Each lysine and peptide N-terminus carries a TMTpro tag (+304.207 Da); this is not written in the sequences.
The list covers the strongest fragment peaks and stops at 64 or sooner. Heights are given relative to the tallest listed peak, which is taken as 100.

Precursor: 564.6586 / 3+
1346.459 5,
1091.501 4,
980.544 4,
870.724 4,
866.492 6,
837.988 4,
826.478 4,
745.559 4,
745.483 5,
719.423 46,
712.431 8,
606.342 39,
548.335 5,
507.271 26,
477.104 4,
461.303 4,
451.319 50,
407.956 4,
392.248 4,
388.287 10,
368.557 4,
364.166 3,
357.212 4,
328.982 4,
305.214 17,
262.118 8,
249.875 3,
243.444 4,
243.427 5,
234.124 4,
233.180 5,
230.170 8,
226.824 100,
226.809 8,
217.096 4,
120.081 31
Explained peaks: y1 +K = 451.319; y3 +FN = 712.431; y4 +N = 826.478; b1 +S = 392.248; b2 +D = 507.271; b3 +V = 606.342; b4 +L = 719.423; b5 +F = 866.492; b6 +N = 980.544; y2-NH3 = 548.335; internal FN-CO = 234.124; internal FN = 262.118; immonium F = 120.081; cleaved tag = 305.214
Assignment: SDVLFNFNK (almost certain)
Intensity explained: 56% | Cleavages seen: 7 of 8 | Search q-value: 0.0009 | Residues whose order the peaks leave open: F7-N8

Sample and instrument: Proteins were digested with trypsin. Instrument: Orbitrap Fusion Lumos.